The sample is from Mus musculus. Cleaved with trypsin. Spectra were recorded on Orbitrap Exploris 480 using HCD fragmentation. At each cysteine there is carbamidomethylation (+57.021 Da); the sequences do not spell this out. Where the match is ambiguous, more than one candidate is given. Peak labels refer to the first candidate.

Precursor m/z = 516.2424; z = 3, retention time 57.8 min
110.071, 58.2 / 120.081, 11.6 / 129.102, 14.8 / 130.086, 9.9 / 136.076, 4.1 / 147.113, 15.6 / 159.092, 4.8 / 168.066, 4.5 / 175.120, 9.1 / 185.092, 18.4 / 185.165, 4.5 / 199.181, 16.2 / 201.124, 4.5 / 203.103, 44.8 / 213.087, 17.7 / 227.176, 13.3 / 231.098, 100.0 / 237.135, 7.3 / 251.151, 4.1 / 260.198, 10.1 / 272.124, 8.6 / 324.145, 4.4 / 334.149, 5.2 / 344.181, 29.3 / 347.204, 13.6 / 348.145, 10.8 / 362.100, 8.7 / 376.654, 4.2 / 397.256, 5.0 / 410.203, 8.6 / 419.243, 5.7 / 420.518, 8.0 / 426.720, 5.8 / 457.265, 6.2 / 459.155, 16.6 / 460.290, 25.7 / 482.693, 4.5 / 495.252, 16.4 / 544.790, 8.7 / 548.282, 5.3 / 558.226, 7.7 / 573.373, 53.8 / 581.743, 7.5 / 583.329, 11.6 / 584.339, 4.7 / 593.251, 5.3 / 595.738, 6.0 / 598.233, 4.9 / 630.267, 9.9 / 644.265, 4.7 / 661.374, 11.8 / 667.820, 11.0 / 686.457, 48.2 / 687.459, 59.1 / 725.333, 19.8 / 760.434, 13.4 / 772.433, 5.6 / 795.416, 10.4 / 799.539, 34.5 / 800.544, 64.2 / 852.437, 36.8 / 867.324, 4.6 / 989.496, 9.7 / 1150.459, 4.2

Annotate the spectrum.
147.113 y1, 260.198 y2, 397.256 y3, 795.416 y6, 852.437 y7, 426.720 y7(2+), 989.496 y8, 495.252 y8(2+), 544.790 y9(2+), 667.820 y11(2+), 725.333 y12(2+), 213.087 b2, 459.155 b4, 558.226 b5, 348.145 b6(2+), 376.654 b7(2+), 482.693 b9(2+), 1150.459 b10, 644.265 b11(2+), 129.102 y1-H2O, 130.086 y1-NH3, 185.092 a2, 362.100 int. DMD, 110.071 immonium H, 159.092 immonium W

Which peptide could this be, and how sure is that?
PDMDVHGPDWHLK
Match confidence: 0.99

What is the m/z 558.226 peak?
m/z: 558.226 | Ion: b5 | Description: the first 5 residues (PDMDV), charge 1+

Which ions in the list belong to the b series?
b2, b4, b5, b6, b7, b9, b10 and b11.

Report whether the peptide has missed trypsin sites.
Zero missed sites.

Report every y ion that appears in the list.
y1, y2, y3, y6, y7, y8, y9, y11 and y12.